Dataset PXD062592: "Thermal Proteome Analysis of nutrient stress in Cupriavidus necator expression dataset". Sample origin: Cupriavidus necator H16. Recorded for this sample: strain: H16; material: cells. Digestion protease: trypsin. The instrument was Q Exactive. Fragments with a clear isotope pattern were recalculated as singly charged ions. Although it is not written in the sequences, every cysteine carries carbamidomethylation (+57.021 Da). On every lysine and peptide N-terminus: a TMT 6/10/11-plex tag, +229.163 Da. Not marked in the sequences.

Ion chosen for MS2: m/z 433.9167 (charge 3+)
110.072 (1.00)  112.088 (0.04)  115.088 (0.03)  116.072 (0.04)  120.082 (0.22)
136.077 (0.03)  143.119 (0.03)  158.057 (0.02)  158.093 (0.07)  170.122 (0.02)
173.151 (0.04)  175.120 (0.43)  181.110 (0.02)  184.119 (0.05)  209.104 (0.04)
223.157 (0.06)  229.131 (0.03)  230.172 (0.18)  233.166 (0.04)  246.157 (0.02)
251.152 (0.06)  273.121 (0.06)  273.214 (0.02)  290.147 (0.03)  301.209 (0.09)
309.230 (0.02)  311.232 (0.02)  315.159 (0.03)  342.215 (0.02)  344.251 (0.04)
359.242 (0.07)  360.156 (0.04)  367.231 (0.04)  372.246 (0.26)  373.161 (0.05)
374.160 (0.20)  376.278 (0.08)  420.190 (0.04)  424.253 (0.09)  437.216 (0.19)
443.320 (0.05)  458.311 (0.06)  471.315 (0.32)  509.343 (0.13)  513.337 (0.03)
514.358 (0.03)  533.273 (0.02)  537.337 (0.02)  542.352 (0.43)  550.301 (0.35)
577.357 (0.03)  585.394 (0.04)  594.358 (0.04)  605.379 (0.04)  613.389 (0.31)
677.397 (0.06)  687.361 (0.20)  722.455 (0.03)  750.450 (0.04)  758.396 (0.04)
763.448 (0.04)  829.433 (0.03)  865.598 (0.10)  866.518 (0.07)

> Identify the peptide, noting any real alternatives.
AAVAAHLFDR (99%)

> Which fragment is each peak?
175.12: y1; 290.15: y2; 437.22: y3; 550.30: y4; 687.36: y5; 758.40: y6; 829.43: y7; 301.21: b1; 372.25: b2; 471.32: b3; 542.35: b4; 613.39: b5; 750.45: b6; 158.09: y1-NH3; 273.12: y2-NH3; 420.19: y3-NH3; 533.27: y4-NH3; 273.21: a1; 344.25: a2; 443.32: a3; 514.36: a4; 585.39: a5; 722.46: a6; 181.11: internal-AH-CO; 209.10: internal-AH; 223.16: internal-HL-CO; 251.15: internal-HL; 110.07: imm. H; 112.09: imm. R-NH3; 120.08: imm. F; 230.17: tag ion

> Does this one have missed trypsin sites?
Zero missed sites.

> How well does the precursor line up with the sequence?
The error is -1.2 ppm relative to the theoretical m/z of 433.9172.

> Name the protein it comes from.
Phosphoribosylformylglycinamidine synthase (purL, Q0KBH8), residues 134 to 143.